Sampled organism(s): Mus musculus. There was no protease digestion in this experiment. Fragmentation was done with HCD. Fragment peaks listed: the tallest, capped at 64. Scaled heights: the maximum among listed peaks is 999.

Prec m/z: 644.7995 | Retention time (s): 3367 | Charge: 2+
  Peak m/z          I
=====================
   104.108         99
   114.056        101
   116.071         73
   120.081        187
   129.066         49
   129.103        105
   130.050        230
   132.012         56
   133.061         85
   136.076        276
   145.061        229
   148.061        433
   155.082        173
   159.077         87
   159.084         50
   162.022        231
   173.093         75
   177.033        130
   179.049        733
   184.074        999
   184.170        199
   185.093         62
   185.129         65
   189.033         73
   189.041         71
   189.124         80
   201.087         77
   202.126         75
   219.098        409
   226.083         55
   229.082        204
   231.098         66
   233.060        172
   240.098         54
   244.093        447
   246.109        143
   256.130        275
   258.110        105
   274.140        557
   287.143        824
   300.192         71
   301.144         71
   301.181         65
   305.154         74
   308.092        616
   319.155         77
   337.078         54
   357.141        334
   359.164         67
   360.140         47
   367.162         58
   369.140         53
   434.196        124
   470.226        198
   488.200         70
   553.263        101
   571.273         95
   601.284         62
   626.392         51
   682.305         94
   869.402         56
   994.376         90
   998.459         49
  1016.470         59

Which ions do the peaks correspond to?
148.061: y1 | 219.098: y2 | 114.056: b1 | 229.082: b2 | 357.141: b3 | 470.226: b4 | 571.273: b5 | 130.050: y1-H2O | 553.263: b5-H2O | 682.305: b6-H2O | 201.087: a2 | 360.140: TEE internal | 488.200: TEEQ internal

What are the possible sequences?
{"[+42.0106]-ADQLTEEQIAE": "99%"}

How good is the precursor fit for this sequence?
Compared with the calculated m/z (644.7988), the error amounts to +1.1 ppm.